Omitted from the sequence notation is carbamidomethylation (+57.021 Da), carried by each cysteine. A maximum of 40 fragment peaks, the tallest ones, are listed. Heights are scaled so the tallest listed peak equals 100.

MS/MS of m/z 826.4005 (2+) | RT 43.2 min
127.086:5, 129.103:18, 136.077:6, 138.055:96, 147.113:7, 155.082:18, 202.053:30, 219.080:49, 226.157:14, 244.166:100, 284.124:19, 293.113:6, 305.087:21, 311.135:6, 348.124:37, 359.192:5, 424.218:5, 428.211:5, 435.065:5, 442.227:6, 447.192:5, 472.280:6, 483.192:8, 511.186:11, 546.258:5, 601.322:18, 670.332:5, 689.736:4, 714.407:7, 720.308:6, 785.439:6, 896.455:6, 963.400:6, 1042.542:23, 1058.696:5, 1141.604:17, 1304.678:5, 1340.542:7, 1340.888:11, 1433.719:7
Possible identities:
  AM[+15.9949]EYVEQAIELDPK	confident, 99%
PTMs: oxidation on M2 | Formula: C72H114N16O26S | Calculated mass: 1650.7811 Da | Protein match: NMDA receptor-regulated protein 1 (SMACR_03026, A0A8S8ZTY5) | Protein positions: 388-401 | Precursor neutral mass: 1650.786 Da | Residues the ladder does not order: A1-M2, E6-Q7
Peak assignments: 147.113 (y1) | 244.166 (y2) | 359.192 (y3) | 472.280 (y4) | 601.322 (y5) | 714.407 (y6) | 785.439 (y7) | 1042.542 (y9) | 1141.604 (y10) | 1304.678 (y11) | 1433.719 (y12) | 219.080 (b2) | 348.124 (b3) | 511.186 (b4) | 129.103 (y1-H2O) | 226.157 (y2-H2O) | 155.082 (b2-CH4SO) | 284.124 (b3-CH4SO) | 546.258 (b5-CH4SO) | 483.192 (a4) | 293.113 (internal-EY) | 136.077 (immonium Y)

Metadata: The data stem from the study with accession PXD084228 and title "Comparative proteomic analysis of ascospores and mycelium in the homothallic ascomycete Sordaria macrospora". Material from Sordaria macrospora was analysed. Mycelium (liquid SWG, 4 days) or ascospores (solid SWG, 9-12 days) ground in liquid nitrogen, lysed; 12% SDS-PAGE lanes cut into 6 slices, in-gel digestion, C18 STAGE tips; nanoLC C18 on Q Exactive HF, data-dependent top-10 HCD. Experimental condition: genotype: wild type; medium: SWG medium. Protein cleavage by trypsin. Run on Q Exactive HF, fragmented with HCD.